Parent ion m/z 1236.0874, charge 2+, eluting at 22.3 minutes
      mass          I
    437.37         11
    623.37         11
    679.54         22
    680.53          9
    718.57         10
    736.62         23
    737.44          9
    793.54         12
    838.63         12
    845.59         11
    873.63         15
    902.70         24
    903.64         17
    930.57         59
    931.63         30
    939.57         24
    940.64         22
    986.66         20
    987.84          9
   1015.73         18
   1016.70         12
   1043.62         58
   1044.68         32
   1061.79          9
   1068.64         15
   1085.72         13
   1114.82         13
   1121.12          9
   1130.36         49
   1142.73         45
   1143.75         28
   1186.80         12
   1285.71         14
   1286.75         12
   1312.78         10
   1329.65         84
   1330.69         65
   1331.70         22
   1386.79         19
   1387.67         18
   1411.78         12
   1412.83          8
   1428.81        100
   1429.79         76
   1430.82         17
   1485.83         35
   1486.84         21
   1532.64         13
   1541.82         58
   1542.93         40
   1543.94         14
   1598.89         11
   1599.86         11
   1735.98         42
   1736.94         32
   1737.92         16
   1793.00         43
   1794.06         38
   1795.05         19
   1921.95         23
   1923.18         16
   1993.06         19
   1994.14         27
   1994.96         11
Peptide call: no reliable match

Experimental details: The material is from Mus musculus. Recorded for this sample: material: embryonic stem cells; silac mix: empty vector IP (light) vs Tet1 FLAG IP (heavy). Digestion: trypsin. How were the spectra acquired? On LTQ Orbitrap Velos, using CID. Fragment tolerance: 0.5 m/z.